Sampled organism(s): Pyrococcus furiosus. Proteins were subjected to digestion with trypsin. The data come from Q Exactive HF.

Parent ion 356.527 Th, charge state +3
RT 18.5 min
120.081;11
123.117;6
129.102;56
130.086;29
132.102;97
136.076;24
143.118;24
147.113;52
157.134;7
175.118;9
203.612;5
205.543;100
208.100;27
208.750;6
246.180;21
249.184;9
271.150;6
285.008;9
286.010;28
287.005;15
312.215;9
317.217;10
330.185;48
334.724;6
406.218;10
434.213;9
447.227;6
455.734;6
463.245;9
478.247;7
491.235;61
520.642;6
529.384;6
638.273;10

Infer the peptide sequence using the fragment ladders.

With m/z 356.527 and charge 3+, the precursor has a neutral mass of 1066.559 Da.

From the C-terminus, the y series, with water plus one proton (19.018) as its origin:
y1 147.113: +128.095 = K
y2 246.180: +99.067 = V
y3 317.217: +71.037 = A
Remainder from the last y ion to MH+: 750.35 = an unread stretch

Starting from a proton (1.007), the b series reads from the N-terminus:
b? 271.150: +270.143 = maybe N + R; order not shown
b? 434.213: +163.063 = Y
b? 491.235: +57.022 = G
b? 638.273: +147.038 = M(+15.99)

Across the two ladders, b 638.273 to the complement of y 317.217: 113.08 = L/I

Together the steps give <gap 270.143>YGM(ox)LAVK, with each open stretch written as its mass. Any L could be I.

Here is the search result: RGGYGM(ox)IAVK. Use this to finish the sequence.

RGG weighs 270.144, for the gap of 270.143.
Total: 1066.559 Da calculated, 1066.559 Da from the precursor.

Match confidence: firm, 99%
Assignments:
  147.113 y1
  246.180 y2
  317.217 y3
  271.150 b3
  434.213 b4
  491.235 b5
  638.273 b6
  129.102 y1-H2O
  130.086 y1-NH3
  406.218 a4
  136.076 Y immonium